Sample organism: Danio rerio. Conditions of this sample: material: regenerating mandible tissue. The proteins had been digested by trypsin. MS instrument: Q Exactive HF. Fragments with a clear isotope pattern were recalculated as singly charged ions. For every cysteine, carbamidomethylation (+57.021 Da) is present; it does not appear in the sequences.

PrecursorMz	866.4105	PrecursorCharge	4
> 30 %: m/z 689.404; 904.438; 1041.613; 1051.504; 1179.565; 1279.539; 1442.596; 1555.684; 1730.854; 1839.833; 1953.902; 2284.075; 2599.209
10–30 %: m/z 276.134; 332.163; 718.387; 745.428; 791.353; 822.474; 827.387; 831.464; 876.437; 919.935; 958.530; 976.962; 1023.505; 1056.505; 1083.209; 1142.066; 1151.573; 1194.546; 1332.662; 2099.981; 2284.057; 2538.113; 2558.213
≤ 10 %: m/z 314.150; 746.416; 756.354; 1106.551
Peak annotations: {"756.354": "y6", "1194.546": "y10", "1839.833": "y17", "976.962": "y18 2+ +I", "2099.981": "y19 +F", "2284.057": "y21 +PS", "791.353": "b6", "904.438": "b7 +L", "1051.504": "b8 +F", "1179.565": "b9 +Q", "876.437": "a7", "1023.505": "a8", "1151.573": "a9", "314.150": "PSF-H2O internal", "332.163": "PSF internal"}
Peptide candidates: {"FRCPETLFQPSFIGMESAGIHETAYN(+0.98)SIMK": "80%"}